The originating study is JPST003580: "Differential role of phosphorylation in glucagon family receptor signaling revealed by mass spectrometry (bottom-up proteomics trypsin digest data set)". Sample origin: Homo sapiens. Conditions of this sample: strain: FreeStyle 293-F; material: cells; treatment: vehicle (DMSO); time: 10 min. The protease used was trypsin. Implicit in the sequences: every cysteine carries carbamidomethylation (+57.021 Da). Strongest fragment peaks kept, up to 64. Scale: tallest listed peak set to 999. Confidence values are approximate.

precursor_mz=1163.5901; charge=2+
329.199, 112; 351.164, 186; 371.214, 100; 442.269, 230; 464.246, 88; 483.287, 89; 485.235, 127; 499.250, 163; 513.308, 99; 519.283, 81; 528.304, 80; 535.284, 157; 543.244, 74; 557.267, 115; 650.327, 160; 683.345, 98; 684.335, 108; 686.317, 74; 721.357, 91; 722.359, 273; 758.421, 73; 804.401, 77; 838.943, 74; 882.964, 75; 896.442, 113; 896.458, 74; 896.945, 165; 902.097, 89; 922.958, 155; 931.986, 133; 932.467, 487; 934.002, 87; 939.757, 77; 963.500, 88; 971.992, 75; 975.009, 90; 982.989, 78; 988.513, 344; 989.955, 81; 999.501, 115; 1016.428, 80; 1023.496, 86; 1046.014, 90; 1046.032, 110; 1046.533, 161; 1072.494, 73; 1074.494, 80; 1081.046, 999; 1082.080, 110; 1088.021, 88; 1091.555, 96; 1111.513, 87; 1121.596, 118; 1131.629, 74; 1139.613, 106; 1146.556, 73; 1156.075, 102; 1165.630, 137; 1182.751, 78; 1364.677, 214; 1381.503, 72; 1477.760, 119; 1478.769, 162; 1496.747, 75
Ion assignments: 351.164 [y3] | 464.246 [y4] | 535.284 [y5] | 650.327 [y6] | 721.357 [y7] | 999.501 [y18^2] | 1091.555 [y20^2] | 442.269 [b5] | 1121.596 [b11] | 1364.677 [b13] | 1477.760 [b14] | 838.943 [b16^2] | 896.442 [b17^2] | 988.513 [b19^2] | 1081.046 [b21^2] | 922.958 [b18-H2O^2] | 485.235 [internal DQLQ] | 896.945 [b17^2 isotope] | 1478.769 [b14 isotope]
Peptide call: SGLAIVSQHDLDQLQADAINAF - high
Modifications: none
Formula: C101H160N28O35
Theoretical neutral mass: 2325.1601 Da
Mass error: +2.4 ppm
Backbone bonds with an ion: 12 of 21
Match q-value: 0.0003
Source protein: Nuclear pore complex protein Nup205 (NUP205, Q92621)
Taxon: Homo sapiens
Measured neutral mass: 2325.166 Da
Order taken from the database: S1-G2, L3-A4, V6-L11, D12-Q13, N20-A21